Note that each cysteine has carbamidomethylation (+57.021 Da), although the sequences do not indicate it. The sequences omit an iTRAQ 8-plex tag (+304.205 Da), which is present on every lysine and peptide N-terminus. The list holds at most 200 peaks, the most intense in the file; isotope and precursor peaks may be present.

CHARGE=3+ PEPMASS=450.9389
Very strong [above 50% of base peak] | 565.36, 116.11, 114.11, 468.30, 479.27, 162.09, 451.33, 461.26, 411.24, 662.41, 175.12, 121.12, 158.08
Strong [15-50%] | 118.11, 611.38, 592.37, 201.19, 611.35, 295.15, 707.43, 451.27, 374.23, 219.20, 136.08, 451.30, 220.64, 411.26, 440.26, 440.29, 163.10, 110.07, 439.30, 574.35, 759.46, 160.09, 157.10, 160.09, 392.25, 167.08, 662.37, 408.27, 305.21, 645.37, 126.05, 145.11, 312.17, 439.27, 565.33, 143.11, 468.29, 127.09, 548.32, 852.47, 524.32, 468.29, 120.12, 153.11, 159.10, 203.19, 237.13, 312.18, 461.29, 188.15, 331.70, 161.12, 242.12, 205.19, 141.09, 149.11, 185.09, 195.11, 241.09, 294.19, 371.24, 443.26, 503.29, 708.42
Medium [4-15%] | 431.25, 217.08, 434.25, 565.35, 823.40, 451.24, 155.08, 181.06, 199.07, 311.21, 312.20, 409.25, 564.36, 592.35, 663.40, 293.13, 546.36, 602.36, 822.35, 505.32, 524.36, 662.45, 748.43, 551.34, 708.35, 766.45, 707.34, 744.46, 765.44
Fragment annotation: {"114.11": "reporter ion", "116.11": "reporter ion", "118.11": "reporter ion", "120.12": "reporter ion", "121.12": "reporter ion", "175.12": "y1", "305.21": "intact tag", "331.70": "y6^2", "371.24": "y3", "392.25": "b1", "461.26": "b2-18", "468.29": "y4", "479.27": "b2", "548.32": "y5-17", "564.36": "a3", "565.35": "y5", "574.35": "b3-18", "592.37": "b3", "645.37": "y6-17", "662.41": "y6", "759.46": "y7"}
Interpretation: SSLPPPPPVR [99%]
Calculated monoisotopic mass: 1349.7974 Da
Bonds covered: 8 of 9
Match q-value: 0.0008
Source protein: Amyloid beta A4 precursor protein-binding family B member 1-interacting protein (APBB1IP, A0ABI7YKT7)
Organism: Felis catus
Measured neutral mass: 1349.795 Da
Residues the ladder does not order: P8-V9

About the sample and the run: The sample material stems from Felis catus. Conditions of this sample: time: 7 days post-infection. Digest: trypsin. Instrument: TripleTOF 5600.